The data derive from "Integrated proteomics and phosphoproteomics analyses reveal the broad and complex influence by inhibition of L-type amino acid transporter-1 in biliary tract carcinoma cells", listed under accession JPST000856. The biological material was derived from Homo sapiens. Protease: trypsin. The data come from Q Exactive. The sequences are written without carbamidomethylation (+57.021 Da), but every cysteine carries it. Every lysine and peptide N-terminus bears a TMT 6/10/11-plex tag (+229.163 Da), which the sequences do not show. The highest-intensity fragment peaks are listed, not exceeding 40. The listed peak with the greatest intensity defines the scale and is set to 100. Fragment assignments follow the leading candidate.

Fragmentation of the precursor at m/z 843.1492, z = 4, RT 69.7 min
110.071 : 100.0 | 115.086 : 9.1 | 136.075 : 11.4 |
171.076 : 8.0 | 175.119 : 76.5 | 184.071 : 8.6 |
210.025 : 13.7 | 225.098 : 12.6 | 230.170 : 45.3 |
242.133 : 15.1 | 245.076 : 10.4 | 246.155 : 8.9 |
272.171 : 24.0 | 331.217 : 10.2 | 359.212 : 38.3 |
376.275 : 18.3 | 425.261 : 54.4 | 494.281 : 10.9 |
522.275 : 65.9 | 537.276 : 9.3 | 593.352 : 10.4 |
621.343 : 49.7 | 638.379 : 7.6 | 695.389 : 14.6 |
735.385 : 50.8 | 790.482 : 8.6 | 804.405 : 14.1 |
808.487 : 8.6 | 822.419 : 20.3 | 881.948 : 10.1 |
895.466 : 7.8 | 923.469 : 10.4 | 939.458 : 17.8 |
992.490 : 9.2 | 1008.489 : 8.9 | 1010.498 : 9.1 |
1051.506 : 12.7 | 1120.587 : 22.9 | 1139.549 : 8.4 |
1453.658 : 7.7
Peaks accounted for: {"y1": 175.119, "y3": 425.261, "y9": 1120.587, "y11^2+": 695.389, "y14^2+": 881.948, "y15^2+": 939.458, "y17^2+": 1051.506, "b1": 359.212, "b2": 522.275, "b3": 621.343, "b4": 735.385, "b5": 822.419, "b6": 923.469, "b7": 1010.498, "b8": 1139.549, "b5-H2O": 804.405, "b7-H2O": 992.490, "a1": 331.217, "a2": 494.281, "a3": 593.352, "a6": 895.466, "int(SH)": 225.098, "int(DE)": 245.076, "immonium H": 110.071, "immonium Y": 136.075, "cleaved tag": 230.170}
Leading candidate: EYVNSTSEESHDEDEIRPVQQQDLHR [99%]
Mods: only the fixed ones | Formula: C137[13C]4H218N41[15N]O54 | Calculated monoisotopic mass: 3368.5708 Da | Protein's organism: Homo sapiens | Precursor neutral mass: 3368.568 Da